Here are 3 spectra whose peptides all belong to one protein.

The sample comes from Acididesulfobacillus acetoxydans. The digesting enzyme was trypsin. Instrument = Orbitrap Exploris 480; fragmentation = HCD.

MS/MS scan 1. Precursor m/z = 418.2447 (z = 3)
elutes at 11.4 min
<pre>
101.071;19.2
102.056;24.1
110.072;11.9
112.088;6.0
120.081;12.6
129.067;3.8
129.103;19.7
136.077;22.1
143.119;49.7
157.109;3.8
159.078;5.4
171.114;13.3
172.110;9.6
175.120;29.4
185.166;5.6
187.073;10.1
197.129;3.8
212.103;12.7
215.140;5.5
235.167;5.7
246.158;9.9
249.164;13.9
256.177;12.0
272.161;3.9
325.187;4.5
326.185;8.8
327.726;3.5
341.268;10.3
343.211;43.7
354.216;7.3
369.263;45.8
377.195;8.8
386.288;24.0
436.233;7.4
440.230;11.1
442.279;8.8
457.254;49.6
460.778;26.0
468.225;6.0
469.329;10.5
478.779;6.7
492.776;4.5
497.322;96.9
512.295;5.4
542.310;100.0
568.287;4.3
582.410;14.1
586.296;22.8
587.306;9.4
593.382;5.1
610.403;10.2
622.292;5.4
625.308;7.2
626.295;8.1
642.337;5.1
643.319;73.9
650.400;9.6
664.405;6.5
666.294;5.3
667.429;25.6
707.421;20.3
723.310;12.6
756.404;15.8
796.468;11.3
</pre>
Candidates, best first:
- RVIQLGENPAR (confidence 99%)
Fragment assignments:
101.07 → Q immonium
102.06 → E immonium
112.09 → R-NH3 immonium
143.12 → LG-CO internal
157.11 → y1-H2O
159.08 → GE-CO internal
171.11 → LG internal
172.11 → y3++
175.12 → y1
187.07 → GE internal
212.10 → NP internal
246.16 → y2
249.16 → b4++
256.18 → b2
326.19 → y3-NH3
341.27 → a3
343.21 → y3
369.26 → b3
440.23 → y4-NH3
457.25 → y4
469.33 → a4
497.32 → b4
568.29 → y5-H2O
582.41 → a5
586.30 → y5
593.38 → b5-NH3
610.40 → b5
625.31 → y6-H2O
626.30 → y6-NH3
643.32 → y6
650.40 → b6-NH3
667.43 → b6
756.40 → y7
796.47 → b7

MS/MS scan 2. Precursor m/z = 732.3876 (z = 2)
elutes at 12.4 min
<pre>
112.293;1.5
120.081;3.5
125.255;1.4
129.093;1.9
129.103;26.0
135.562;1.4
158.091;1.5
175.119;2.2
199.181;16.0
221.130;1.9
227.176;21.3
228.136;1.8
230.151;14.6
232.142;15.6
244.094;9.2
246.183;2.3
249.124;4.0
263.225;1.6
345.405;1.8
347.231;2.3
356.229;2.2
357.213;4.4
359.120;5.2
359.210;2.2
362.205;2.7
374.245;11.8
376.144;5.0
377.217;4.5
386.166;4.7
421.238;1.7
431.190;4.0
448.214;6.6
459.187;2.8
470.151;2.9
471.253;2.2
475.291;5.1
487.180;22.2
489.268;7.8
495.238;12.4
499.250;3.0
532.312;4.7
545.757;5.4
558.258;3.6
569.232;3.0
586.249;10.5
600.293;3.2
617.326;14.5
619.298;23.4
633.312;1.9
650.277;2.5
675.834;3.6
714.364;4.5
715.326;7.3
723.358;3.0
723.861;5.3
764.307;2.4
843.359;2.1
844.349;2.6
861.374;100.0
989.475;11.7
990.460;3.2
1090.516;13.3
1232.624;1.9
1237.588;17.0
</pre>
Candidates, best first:
- IIFTKPNSDTDGR (confidence 90%)
Fragment assignments:
120.08 → F immonium
158.09 → y1-NH3
175.12 → y1
199.18 → a2
221.13 → FT-CO internal
227.18 → b2
230.15 → TK internal
232.14 → y2
249.12 → FT internal
359.21 → FTK-H2O internal
374.25 → b3
377.22 → FTK internal
431.19 → y8++
448.21 → y4
475.29 → b4
495.24 → y9++
545.76 → y10++
619.30 → y11++
650.28 → y6
675.83 → y12++
723.86 → p-NH3++
843.36 → y8-H2O
844.35 → y8-NH3
861.37 → y8
989.48 → y9
1090.52 → y10
1232.62 → b11
1237.59 → y11

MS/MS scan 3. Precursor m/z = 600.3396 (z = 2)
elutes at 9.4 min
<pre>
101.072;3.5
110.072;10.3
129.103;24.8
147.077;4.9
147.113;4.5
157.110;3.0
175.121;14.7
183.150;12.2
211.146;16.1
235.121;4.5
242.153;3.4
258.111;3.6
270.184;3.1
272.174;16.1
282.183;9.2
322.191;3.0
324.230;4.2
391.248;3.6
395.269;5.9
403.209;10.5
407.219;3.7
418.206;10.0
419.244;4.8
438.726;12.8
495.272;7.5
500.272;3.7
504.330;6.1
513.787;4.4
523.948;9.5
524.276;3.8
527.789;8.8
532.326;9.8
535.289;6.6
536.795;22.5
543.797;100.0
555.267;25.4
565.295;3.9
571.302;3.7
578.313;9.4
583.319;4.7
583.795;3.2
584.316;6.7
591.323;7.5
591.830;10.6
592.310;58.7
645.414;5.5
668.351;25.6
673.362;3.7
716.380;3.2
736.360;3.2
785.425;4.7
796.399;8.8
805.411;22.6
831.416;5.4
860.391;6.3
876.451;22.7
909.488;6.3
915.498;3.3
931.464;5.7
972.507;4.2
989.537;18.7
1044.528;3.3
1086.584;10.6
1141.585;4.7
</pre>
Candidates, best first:
- IPLAHLHGGER (confidence 99%)
Fragment assignments:
110.07 → H immonium
157.11 → y1-H2O
175.12 → y1
183.15 → a2
211.15 → b2
282.18 → PLA internal
322.19 → LAH internal
324.23 → b3
395.27 → b4
403.21 → y7++
418.21 → y4
419.24 → PLAH internal
438.73 → y8++
495.27 → y9++
504.33 → a5
532.33 → b5
535.29 → y10-NH3++
543.80 → y10++
555.27 → y5
591.83 → p-NH3++
645.41 → b6
668.35 → y6
805.41 → y7
876.45 → y8
972.51 → y9-NH3
989.54 → y9
1086.58 → y10

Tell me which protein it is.
Exo-alpha-sialidase (DEACI_2063, A0A8S0Y4R9).

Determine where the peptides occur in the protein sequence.
IPLAHLHGGER (123-133), RVIQLGENPAR (163-173), IIFTKPNSDTDGR (242-254).

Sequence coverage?
Residues covered: 35; residues in the protein: 463; coverage: 8%.